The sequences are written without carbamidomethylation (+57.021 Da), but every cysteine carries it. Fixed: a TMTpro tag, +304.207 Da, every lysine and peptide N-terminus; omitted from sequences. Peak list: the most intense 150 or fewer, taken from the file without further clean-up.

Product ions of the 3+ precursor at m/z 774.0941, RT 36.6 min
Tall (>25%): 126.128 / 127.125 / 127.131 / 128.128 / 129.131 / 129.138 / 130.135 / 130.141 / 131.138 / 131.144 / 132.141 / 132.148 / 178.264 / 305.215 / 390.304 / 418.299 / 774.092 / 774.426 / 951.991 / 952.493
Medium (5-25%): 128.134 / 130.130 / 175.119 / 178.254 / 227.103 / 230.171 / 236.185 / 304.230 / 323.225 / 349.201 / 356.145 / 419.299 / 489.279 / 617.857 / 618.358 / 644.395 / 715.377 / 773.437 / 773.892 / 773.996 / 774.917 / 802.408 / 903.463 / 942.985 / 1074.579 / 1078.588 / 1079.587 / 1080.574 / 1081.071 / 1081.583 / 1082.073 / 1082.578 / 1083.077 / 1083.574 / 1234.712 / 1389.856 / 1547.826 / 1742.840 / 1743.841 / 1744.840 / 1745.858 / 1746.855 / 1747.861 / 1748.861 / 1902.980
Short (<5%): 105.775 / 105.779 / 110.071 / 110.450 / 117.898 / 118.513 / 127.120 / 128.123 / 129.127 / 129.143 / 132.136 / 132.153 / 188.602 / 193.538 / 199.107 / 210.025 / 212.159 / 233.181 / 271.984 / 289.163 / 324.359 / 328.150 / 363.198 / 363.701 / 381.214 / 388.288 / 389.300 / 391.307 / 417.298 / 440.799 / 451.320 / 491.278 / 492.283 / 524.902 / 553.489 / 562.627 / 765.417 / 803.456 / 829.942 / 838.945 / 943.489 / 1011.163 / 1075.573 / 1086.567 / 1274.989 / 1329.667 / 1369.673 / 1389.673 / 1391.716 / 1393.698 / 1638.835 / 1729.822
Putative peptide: IPEEPTDKSPETVNR (0.99)
Modifications: only the fixed ones; Theoretical neutral mass: 2319.2567 Da; Precursor error: +1.6 ppm; Cleavages seen: 10 of 14; Protein: Muscular LMNA-interacting protein (Mlip, Q5FW52); Species: Mus musculus; Observed mass: 2319.260 Da
Ion assignments: 175.12: y1 +R, 289.16: y2 +N, 489.28: y4 +TV, 715.38: y6 +PE, 802.41: y7 +S, 1234.71: y8 +K, 617.86: y8++, 1547.83: y11 +PTD, 838.95: y12++ +E, 903.46: y13++ +E, 1902.98: y14 +P, 951.99: y14++, 418.30: b1 +I, 644.40: b3 +PE, 1086.57: b7, 803.46: b9++ +KS, 765.42: y11-H2O++, 829.94: y12-H2O++, 942.99: y14-H2O++, 390.30: a1, 774.09: parent+++, 199.11: int. PT, 227.10: int. PE, 328.15: int. EPT, 356.15: int. PEE, 305.22: cleaved tag, 126.13: tag reporter, 127.12: tag reporter, 127.13: tag reporter, 127.13: tag reporter, 128.12: tag reporter, 128.13: tag reporter, 128.13: tag reporter, 129.13: tag reporter, 129.13: tag reporter, 129.14: tag reporter, 129.14: tag reporter, 130.13: tag reporter, 130.14: tag reporter, 130.14: tag reporter, 131.14: tag reporter, 131.14: tag reporter, 132.14: tag reporter, 132.14: tag reporter, 132.15: tag reporter, 132.15: tag reporter, 391.31: a1 isotope, 419.30: b1 isotope, 618.36: y8++ isotope, 774.43: parent+++ isotope, 943.49: y14-H2O++ isotope, 952.49: y14++ isotope

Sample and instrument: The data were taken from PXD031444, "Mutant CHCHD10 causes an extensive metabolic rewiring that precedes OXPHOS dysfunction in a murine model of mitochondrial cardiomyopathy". The sample is from Mus musculus. The sample: material: heart. Proteolysis: trypsin. Tandem mass spectra were obtained on Orbitrap Fusion Lumos by means of HCD fragmentation.